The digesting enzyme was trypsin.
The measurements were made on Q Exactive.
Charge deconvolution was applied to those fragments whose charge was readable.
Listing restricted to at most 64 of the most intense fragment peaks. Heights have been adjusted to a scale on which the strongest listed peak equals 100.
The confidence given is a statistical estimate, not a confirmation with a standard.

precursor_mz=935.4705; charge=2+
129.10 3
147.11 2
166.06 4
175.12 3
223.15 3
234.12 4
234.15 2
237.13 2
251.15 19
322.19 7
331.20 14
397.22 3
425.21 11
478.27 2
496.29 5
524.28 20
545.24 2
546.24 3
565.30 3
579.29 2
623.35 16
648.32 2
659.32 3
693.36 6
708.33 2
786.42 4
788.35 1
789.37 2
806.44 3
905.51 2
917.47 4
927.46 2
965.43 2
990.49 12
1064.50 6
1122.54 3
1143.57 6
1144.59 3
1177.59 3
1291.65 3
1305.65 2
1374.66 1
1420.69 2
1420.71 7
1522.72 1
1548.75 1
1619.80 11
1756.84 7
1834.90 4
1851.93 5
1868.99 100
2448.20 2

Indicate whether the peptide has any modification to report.
No modification to report.

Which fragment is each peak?
| m/z | ion |
|---|---|
| 129.10 | y1-H2O |
| 147.11 | y1 |
| 223.15 | a2 |
| 234.15 | y2 |
| 251.15 | b2 |
| 322.19 | b3 |
| 331.20 | y3 |
| 478.27 | y4 |
| 565.30 | y5 |
| 579.29 | b5 |
| 693.36 | y7 |
| 708.33 | b6 |
| 806.44 | y8 |
| 905.51 | y9 |
| 965.43 | b8 |
| 1064.50 | b9 |
| 1144.59 | y11-H2O |
| 1177.59 | b10 |
| 1291.65 | y12 |
| 1305.65 | b12 |
| 1374.66 | b13-H2O |
| 1420.69 | y13 |
| 1522.72 | b14-NH3 |
| 1548.75 | y14 |
| 1619.80 | y15 |
| 1756.84 | y16 |

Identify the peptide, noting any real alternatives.
LHAQEEEQVLGASFPSK
Certainty: 99%

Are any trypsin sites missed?
No, none.

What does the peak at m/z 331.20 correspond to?
At m/z 331.20: y3, corresponding to the last 3 residues (PSK), charge 1+.